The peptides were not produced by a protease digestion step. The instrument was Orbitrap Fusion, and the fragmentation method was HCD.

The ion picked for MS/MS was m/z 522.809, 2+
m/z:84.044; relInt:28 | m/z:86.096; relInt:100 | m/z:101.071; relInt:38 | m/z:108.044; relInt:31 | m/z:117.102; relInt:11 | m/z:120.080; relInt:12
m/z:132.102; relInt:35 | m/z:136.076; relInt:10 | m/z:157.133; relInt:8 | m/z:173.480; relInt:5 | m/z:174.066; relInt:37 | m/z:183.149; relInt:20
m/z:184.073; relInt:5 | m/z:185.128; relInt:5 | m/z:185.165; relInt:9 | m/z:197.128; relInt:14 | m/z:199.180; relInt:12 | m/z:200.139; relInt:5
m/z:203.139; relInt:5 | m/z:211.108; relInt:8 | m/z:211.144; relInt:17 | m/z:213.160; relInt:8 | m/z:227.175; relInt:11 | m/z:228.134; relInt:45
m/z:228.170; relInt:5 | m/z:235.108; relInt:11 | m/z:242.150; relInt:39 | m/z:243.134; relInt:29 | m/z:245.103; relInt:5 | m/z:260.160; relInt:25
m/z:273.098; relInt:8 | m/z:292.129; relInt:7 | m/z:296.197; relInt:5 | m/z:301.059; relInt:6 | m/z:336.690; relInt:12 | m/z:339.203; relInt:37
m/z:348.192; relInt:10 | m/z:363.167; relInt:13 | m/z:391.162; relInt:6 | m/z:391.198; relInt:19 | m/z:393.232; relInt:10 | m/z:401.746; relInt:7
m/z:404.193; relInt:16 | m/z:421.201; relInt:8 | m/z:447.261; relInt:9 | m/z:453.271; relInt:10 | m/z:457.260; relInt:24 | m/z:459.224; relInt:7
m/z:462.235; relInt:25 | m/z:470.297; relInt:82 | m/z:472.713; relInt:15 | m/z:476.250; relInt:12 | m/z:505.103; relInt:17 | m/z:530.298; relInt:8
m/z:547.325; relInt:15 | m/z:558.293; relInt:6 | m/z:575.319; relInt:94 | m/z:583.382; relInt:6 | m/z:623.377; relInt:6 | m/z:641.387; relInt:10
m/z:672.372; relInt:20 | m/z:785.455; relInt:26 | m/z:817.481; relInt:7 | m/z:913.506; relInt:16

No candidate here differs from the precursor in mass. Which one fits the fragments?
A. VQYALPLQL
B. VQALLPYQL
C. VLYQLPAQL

Option A.

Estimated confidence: very high
Ion assignments:
- 84.044: Imm-Q-NH3
- 86.096: Imm-L/I
- 101.071: Imm-Q
- 132.102: y1
- 136.076: Imm-Y
- 157.133: int AL-CO
- 183.149: int LP-CO
- 185.128: int AL
- 200.139: a2
- 211.108: b2-NH3
- 211.144: int LP
- 228.134: b2
- 235.108: int YA
- 242.150: y2-H2O
- 243.134: y2-NH3
- 260.160: y2
- 292.129: int QY
- 339.203: int PLQ
- 348.192: int YAL
- 363.167: int QYA
- 391.198: b3
- 453.271: y4-NH3
- 462.235: b4
- 470.297: y4
- 476.250: int QYAL
- 547.325: a5
- 558.293: b5-NH3
- 575.319: b5
- 583.382: y5
- 672.372: b6
- 785.455: b7
- 817.481: y7
- 913.506: b8